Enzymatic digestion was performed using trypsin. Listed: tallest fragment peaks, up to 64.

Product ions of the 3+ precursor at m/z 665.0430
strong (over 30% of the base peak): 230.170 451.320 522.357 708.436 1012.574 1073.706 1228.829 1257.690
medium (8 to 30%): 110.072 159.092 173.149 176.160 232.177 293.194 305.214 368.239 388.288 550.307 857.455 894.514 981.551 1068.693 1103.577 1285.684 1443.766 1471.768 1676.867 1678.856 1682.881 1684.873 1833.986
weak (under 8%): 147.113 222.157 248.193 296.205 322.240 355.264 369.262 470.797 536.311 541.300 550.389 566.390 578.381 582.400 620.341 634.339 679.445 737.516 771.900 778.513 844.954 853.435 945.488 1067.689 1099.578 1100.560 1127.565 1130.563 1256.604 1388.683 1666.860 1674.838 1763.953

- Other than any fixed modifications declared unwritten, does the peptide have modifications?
  Yes - a TMTpro tag on the N-terminus, a TMTpro tag on K1, carbamidomethylation on C2 and a TMTpro tag on K8.

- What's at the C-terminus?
  Lysine, written K.

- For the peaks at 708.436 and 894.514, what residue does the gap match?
  The difference is 186.078, which corresponds to tryptophan (W), residue mass 186.079.

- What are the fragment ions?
    451.320 y1 +K(tmtpro)
  522.357 y2 +A
  708.436 y3 +W
  894.514 y4 +W
  981.551 y5 +S
  1256.604 y7 +C(cam)D
  737.516 b1 +(tmtpro)-K(tmtpro)
  369.262 b1 2+
  1012.574 b3 +C(cam)D
  550.307 b4 2+ +S
  1285.684 b5 +W
  1471.768 b6 +W
  771.900 b7 2+ +A
  541.300 b4-H2O 2+
  634.339 b5-H2O 2+
  1257.690 a5
  1443.766 a6
  159.092 imm W
  305.214 tag ion

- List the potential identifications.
  (tmtpro)-K(tmtpro)C(cam)DSWWAK(tmtpro)
How sure: very strong

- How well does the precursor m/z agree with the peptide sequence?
  The computed m/z is 665.0430; the error is therefore -0.1 ppm.

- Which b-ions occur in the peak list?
  b1, b3, b4, b5, b6 and b7.

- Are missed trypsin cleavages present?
  Yes: after K1 (1 in all).